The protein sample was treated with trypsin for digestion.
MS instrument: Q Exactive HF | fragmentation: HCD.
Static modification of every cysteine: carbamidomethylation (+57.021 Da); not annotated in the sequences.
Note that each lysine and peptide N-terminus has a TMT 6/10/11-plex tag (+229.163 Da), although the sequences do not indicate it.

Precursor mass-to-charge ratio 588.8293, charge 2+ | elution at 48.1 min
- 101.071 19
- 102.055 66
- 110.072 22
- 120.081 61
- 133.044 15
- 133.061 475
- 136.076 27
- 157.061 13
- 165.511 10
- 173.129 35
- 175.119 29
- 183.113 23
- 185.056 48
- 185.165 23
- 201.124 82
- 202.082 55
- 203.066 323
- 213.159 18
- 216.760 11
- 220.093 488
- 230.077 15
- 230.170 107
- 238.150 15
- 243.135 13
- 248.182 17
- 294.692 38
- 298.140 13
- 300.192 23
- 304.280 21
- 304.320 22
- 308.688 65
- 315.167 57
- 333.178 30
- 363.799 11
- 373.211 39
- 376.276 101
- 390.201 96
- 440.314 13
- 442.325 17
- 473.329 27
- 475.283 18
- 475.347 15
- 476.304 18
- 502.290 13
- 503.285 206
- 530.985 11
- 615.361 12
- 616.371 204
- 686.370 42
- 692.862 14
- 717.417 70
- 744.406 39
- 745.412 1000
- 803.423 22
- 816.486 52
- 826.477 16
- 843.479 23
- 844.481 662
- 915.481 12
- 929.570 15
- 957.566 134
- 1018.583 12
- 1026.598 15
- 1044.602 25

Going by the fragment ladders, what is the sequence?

The neutral mass of the precursor (m/z 588.8293, 2+) is 1175.644 Da.

Series: y; read from: C-terminus; start: water plus a proton (19.018):
y1 133.061: +114.043 = N
y2 220.093: +87.032 = S
y3 333.178: +113.085 = L/I
Step from the final y ion to the whole peptide (MH+): 843.47 = unidentified residues

b-ion ladder, read starting at the N-terminus, from a single proton (1.007):
b1 390.201: +389.194 = C(+57.02) with the terminal +229.16
b2 503.285: +113.084 = L/I
b3 616.371: +113.086 = L/I
b4 745.412: +129.041 = E
b5 844.481: +99.069 = V
b6 957.566: +113.085 = L/I
b7 1044.602: +87.036 = S
From: last b ion; to: whole peptide (MH+ - H2O); difference: 114.04 = N

The assignment is CIIEVLSN, and calculation gives its mass as 1175.642 Da. The mass differences alone cannot distinguish L from I.

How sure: very high
Fragment assignments: 745.412: b4, 844.481: b5, 220.093: y2, 133.061: y1, 203.066: y2-NH3, 503.285: b2, 616.371: b3, 957.566: b6, 230.170: tag ion, 390.201: b1, 201.124: int LS, 717.417: a4, 102.055: E immonium, 315.167: y3-H2O, 202.082: y2-H2O, 816.486: a5, 173.129: int LS-CO, 333.178: y3, 1044.602: b7, 185.165: int VL-CO, 183.113: int LS-H2O, 300.192: int VLS, 213.159: int VL, 826.477: b5-H2O, 929.570: a6, 133.044: C(cam) immonium, 243.135: int IE